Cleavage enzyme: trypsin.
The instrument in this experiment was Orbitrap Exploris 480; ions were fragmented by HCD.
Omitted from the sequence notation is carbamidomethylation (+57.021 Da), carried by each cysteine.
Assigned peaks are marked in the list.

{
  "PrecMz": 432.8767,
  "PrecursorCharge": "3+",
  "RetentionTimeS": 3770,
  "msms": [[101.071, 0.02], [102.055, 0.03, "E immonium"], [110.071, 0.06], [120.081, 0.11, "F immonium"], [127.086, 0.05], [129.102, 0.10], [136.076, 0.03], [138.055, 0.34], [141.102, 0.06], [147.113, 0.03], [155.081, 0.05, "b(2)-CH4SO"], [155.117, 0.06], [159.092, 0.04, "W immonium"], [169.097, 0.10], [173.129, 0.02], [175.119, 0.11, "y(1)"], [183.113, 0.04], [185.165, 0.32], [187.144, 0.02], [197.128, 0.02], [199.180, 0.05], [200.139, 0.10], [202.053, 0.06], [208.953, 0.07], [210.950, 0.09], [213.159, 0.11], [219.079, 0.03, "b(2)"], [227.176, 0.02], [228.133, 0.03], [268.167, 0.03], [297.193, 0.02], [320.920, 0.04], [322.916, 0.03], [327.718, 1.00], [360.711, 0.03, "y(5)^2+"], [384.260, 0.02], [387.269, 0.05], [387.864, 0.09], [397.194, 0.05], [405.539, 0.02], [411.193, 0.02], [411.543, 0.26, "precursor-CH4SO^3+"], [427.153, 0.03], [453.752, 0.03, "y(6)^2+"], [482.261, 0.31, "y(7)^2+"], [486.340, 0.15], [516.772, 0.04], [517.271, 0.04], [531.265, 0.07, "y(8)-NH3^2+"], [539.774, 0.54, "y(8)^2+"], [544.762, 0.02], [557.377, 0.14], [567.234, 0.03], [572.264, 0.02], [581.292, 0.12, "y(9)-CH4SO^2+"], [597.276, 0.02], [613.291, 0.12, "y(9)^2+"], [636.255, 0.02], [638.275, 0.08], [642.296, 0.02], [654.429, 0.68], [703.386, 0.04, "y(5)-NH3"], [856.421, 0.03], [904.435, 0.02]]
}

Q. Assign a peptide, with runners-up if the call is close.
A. AM(+15.99)DGWFRLER - 99%

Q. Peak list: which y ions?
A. y1, y5, y6, y7, y8 and y9.

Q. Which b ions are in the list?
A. b2.

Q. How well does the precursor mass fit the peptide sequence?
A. theoretical_mz=432.8766; error=+0.1 ppm.

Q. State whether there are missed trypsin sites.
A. Missed after R7; count 1.